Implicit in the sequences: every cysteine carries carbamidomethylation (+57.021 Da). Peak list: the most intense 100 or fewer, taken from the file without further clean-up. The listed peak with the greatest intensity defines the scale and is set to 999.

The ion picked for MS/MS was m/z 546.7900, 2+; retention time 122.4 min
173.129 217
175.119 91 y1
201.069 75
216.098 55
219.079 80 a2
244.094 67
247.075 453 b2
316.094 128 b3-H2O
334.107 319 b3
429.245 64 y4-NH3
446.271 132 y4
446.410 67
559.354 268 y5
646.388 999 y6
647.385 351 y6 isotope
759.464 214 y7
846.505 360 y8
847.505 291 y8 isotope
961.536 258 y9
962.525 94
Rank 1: MDSISITGIR
Match probability: 0.99
Modifications: none; Monoisotopic mass: 1091.5645 Da; Precursor mass error: +0.9 ppm; Matched intensity: 87%; Backbone bonds with an ion: 7 of 9; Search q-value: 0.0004; Neutral mass: 1091.565 Da

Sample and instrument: Sample details: organism: Trichodesmium; material: colonies of mixed morphology; setting: open ocean surface, subtropical Atlantic; extract: SDS protein extract, tryptic digest. Digest: trypsin. MS used: Q Exactive HF.